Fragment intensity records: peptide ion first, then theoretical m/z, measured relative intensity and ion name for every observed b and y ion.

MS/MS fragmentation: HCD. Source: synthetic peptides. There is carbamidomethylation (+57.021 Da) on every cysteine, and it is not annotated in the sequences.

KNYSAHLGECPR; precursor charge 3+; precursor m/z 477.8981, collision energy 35
136.074 64 imm Y
175.119 40 y1
272.172 41 y2
281.126 7 y4^2
351.172 22 b6^2
432.202 18 y3
434.708 20 y7^2
470.227 13 y8^2
561.245 14 y4
564.278 29 b5
595.275 19 y10^2
618.266 100 y5
652.296 31 y11^2
701.337 22 b6
731.350 58 y6
868.409 14 y7

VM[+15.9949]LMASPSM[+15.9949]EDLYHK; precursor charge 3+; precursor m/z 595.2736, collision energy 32
147.113 31 y1
247.111 74 b2
280.663 3 y4^2
284.172 36 y2
360.195 37 b3
447.235 16 y3
476.216 9 y7^2
491.236 7 b4
519.732 6 y8^2
560.319 15 y4
562.273 6 b5
568.258 100 y9^2
611.774 38 y10^2
647.293 14 y11^2
649.305 10 b6
675.346 22 y5
712.813 12 y12^2
769.355 11 y13^2
804.389 26 y6
842.873 6 y14^2
951.424 14 y7
1038.456 19 y8
1135.509 36 y9
1222.541 11 y10
1293.578 16 y11
1424.618 3 y12

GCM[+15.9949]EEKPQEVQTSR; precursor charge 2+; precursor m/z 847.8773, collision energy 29
175.119 3 y1
218.059 6 b2
262.151 3 y2
363.199 4 y3
365.095 6 b3
472.743 2 y8^2
491.257 8 y4
494.137 9 b4
536.791 7 y9^2
590.326 7 y5
601.312 3 y10^2
623.180 10 b5
665.833 2 y11^2
719.368 5 y6
739.351 9 y12^2
751.275 2 b6
819.367 2 y13^2
847.427 8 y7
944.480 100 y8
1072.575 18 y9
1105.429 2 b9
1201.617 9 y10
1204.497 2 b10
1330.660 6 y11
1332.556 1 b11

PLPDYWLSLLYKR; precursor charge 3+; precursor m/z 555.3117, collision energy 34
175.119 43 y1
211.144 58 b2
303.214 10 y2
390.242 12 y6^2
423.224 8 b4
466.277 30 y3
539.824 6 y8^2
579.361 38 y4
586.287 9 b5
621.356 26 y9^2
678.869 18 y10^2
692.445 21 y5
727.396 95 y11^2
772.366 9 b6
779.477 100 y6
783.938 6 y12^2
892.561 55 y7
1078.641 29 y8
1241.704 12 y9
1356.731 12 y10

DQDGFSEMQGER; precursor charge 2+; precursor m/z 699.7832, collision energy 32
175.119 18 y1
244.093 44 b2
304.162 2 y2
359.120 12 b3
361.183 24 y3
416.141 6 b4
489.242 20 y4
563.210 2 b5
620.282 33 y5
749.325 25 y6
836.357 100 y7
983.425 25 y8
1040.447 57 y9
1155.474 62 y10

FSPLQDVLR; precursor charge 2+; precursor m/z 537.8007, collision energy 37
175.119 25 y1
235.108 10 b2
288.203 7 y2
315.682 1 y5^2
372.224 2 y6^2
387.271 28 y3
420.751 30 y7^2
464.267 2 y8^2
502.298 31 y4
630.357 100 y5
743.441 65 y6
840.494 67 y7
927.526 7 y8

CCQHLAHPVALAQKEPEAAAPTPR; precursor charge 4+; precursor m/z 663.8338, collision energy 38
175.119 8 y1
235.640 5 y4^2
321.069 13 b2
449.127 5 b3
454.187 16 b7^2
455.243 18 y9^2
470.272 38 y4
502.713 10 b8^2
541.309 32 y5
552.247 16 b9^2
581.952 5 b15^3
586.186 11 b4
587.766 38 b10^2
612.346 39 y6
644.308 19 b11^2
679.826 14 b12^2
683.383 56 y7
699.270 16 b5
743.856 10 b13^2
770.307 29 b6
812.426 24 y8
873.481 4 y17^2
907.366 31 b7
909.479 100 y9
1038.521 22 y10
1166.616 8 y11
1166.630 8 y22^2

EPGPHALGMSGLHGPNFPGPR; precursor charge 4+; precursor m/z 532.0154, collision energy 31
175.119 6 y1
213.627 28 y4^2
227.103 1 b2
272.172 4 y2
287.161 1 y5^2
329.193 24 y3
426.246 100 y4
480.235 1 b15^3
489.749 17 y9^2
546.291 1 y10^2
573.314 3 y5
574.802 7 y11^2
582.295 2 y17^3
618.318 31 y12^2
683.838 5 y13^2
687.357 1 y6
712.349 11 y14^2
784.410 12 y7
804.409 2 y16^2
841.432 30 y8
921.465 1 y18^2
978.490 3 y9

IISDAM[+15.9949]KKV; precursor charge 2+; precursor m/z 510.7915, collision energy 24
227.175 41 b2
246.181 4 y2
314.207 4 b3
397.707 15 y7^2
452.252 13 b8^2
454.250 19 y8^2
592.349 7 y5
707.376 4 y6
794.408 100 y7
907.492 6 y8

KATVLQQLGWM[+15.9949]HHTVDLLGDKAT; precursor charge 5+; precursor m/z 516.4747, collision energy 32
120.066 8 y1
191.103 4 y2
200.139 11 b2
246.127 5 y5^2
257.173 3 b5^2
301.187 7 b3
302.669 9 y6^2
319.198 13 y3
321.203 14 b6^2
359.211 1 y7^2
385.232 8 b7^2
400.255 44 b4
434.225 9 y4
441.774 1 b8^2
491.246 100 y5
513.340 33 b5
516.782 6 y10^2
549.952 5 b14^3
566.275 5 y15^3
582.975 3 b15^3
585.312 3 y11^2
603.970 4 y16^3
604.330 15 y6
621.317 67 b16^3
653.841 2 y12^2
659.012 3 b17^3
705.372 1 b12^2
717.414 3 y7
727.359 2 y13^2
769.457 12 b7
773.901 1 b13^2
824.425 2 b14^2
832.441 7 y8
848.909 3 y15^2
882.541 2 b8
931.473 18 b16^2
939.562 2 b9
1032.557 1 y10

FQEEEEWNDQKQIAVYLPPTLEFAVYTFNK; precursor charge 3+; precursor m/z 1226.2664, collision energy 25
276.134 7 b2
405.177 4 b3
509.272 4 y4
672.335 6 y5
715.372 4 y12^2
763.898 100 y13^2
771.404 3 y6
792.305 6 b6
796.337 8 b12^2
852.879 3 b13^2
888.397 12 b14^2
937.931 12 b15^2
978.384 4 b7
1019.463 13 b16^2
1076.005 3 b17^2
1118.552 4 y9
1231.636 3 y10
1335.512 4 b10
1429.736 12 y12
1526.789 97 y13
1639.873 6 y14
1704.750 4 b13

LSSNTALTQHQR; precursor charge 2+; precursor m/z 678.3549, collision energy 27
175.119 6 y1
201.123 6 b2
303.178 11 y2
402.198 2 b4
427.236 1 y7^2
440.236 14 y3
477.759 4 y8^2
503.246 4 b5
534.781 12 y9^2
568.295 17 y4
574.283 7 b6
578.297 46 y10^2
621.813 34 y11^2
669.343 100 y5
687.367 2 b7
782.427 40 y6
853.464 36 y7
954.512 20 y8
1053.532 6 b10
1068.554 6 y9
1155.587 10 y10
1181.591 5 b11
1242.619 2 y11

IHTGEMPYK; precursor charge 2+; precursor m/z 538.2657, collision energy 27
147.113 9 y1
251.150 41 b2
310.176 1 y2
352.198 6 b3
407.229 10 y3
481.724 47 y8^2
538.262 100 b5
538.269 100 y4
669.302 5 b6
724.333 11 y6
825.381 56 y7
929.419 4 b8
962.440 3 y8

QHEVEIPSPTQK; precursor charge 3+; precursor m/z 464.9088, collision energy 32
147.113 14 y1
237.140 6 y4^2
266.125 15 b2
275.171 11 y2
312.143 5 b5^2
329.182 61 y6^2
376.219 13 y3
395.167 24 b3
473.272 83 y4
494.236 19 b4
560.304 36 y5
623.278 64 b5
657.357 100 y6
736.362 17 b6
770.441 2 y7